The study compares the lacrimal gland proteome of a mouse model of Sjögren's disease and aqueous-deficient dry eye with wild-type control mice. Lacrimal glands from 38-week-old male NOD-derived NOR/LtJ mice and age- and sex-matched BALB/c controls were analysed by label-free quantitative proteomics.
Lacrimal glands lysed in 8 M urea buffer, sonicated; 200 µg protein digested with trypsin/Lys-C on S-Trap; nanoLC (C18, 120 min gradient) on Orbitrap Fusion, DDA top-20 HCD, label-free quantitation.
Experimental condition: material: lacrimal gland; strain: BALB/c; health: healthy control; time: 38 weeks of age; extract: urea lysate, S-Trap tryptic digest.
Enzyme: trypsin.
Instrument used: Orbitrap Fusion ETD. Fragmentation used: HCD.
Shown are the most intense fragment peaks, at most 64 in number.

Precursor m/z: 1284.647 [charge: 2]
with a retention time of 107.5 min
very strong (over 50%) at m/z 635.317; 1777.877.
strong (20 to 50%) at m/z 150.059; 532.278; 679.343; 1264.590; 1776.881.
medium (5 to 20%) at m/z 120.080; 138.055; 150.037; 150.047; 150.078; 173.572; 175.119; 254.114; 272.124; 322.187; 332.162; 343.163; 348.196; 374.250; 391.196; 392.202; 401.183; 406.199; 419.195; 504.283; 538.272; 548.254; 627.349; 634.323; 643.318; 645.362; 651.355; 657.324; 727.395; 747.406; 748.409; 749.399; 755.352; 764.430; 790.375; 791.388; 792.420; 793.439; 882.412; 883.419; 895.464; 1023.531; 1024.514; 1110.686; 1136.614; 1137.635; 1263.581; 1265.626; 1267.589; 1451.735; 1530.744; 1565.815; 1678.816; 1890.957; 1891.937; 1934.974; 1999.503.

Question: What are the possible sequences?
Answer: FPSSFLLPDNWQLQFIPSEFR (99%)

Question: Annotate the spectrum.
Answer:
120.080 imm. F
175.119 y1
254.114 int PSS-H2O
272.124 int PSS
322.187 y2
332.162 b3
348.196 int SFL
391.196 a4
401.183 b4-H2O
419.195 b4
532.278 int PSSFL
538.272 y4
548.254 b5-H2O
635.317 y5
645.362 int PSSFLL
651.355 a6
679.343 b6
748.409 y6
792.420 b7
895.464 y7
1023.531 y8
1136.614 y9
1776.881 y14